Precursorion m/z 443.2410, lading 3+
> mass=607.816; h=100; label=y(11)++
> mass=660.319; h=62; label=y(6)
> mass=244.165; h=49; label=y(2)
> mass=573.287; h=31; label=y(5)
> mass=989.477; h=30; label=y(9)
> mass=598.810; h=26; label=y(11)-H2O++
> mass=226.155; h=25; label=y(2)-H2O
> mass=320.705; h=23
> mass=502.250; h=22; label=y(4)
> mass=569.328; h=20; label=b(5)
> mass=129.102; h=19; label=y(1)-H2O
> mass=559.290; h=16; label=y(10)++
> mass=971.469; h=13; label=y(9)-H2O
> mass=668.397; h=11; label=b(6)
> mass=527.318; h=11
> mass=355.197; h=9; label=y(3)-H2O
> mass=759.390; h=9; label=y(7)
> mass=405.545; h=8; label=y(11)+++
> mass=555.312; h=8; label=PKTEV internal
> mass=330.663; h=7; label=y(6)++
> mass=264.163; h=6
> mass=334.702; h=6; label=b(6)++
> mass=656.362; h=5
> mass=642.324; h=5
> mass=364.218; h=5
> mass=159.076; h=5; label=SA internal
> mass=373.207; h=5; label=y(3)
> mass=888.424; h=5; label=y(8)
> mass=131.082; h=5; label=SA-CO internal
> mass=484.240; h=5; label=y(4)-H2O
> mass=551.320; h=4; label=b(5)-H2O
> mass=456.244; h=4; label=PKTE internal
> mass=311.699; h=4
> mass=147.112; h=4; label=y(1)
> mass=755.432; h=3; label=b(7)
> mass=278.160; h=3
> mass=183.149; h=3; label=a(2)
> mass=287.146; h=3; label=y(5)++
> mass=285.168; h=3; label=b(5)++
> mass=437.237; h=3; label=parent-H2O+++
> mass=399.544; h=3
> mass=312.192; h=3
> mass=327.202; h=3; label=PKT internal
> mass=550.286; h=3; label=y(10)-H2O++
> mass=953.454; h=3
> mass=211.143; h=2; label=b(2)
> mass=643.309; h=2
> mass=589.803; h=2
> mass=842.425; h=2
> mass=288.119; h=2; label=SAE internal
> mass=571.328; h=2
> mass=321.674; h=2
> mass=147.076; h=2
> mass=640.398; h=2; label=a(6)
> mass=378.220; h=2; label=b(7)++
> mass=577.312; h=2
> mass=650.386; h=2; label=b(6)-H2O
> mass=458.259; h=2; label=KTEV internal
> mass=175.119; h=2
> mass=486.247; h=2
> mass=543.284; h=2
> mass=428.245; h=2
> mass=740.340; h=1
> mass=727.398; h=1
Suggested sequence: LPKTEVSAEEPK
Confidence: 99%
Modifications: none | Calculated mass: 1326.7031 Da | Mass error: -1.4 ppm | Observed mass: 1326.701 Da | Order not shown by the fragments: none

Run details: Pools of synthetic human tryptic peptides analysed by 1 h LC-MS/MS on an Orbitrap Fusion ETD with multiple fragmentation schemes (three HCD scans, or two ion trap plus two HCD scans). Sample details: run type: standard. Precursors were fragmented using HCD. The peptides are synthetic standards.